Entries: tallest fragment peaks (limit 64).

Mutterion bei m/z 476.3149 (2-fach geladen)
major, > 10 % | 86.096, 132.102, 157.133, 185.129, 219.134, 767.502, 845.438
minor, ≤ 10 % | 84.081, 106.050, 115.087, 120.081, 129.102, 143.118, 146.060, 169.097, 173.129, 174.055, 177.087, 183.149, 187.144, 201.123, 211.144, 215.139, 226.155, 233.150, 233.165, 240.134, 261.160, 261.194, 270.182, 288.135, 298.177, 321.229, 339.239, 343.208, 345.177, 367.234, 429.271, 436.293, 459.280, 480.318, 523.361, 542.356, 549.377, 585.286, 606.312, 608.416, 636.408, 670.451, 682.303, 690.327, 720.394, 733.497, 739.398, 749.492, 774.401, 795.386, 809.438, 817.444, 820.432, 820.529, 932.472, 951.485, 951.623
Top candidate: ALPKLPISL 99%
Molecular formula: C46H82N10O11; Monoisotopic mass: 950.6165 Da; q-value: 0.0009; Precursor neutral mass: 950.615 Da
Assignments:
| m/z | ion |
|---|---|
| 132.10 | y(1) +L |
| 219.13 | y(2) +S |
| 429.27 | y(4) +PI |
| 542.36 | y(5) +L |
| 670.45 | y(6) +K |
| 767.50 | y(7) +P |
| 185.13 | b(2) +AL |
| 523.36 | b(5) +PKL |
| 733.50 | b(7) +PI |
| 820.53 | b(8) +S |
| 201.12 | y(2)-H2O |
| 749.49 | y(7)-H2O |
| 157.13 | a(2) |
| 951.62 | precursor |
| 183.15 | internal LP-CO |
| 211.14 | internal LP |
| 226.16 | internal PK |
| 298.18 | internal PIS |
| 339.24 | internal LPK |
| 436.29 | internal PKLP |
| 549.38 | internal PKLPI |
| 636.41 | internal PKLPIS |
| 84.08 | imm. K-NH3 |
| 86.10 | imm. L/I |

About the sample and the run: Material from Homo sapiens was analysed. The peptides were not produced by a protease digestion step. The data come from Orbitrap Fusion.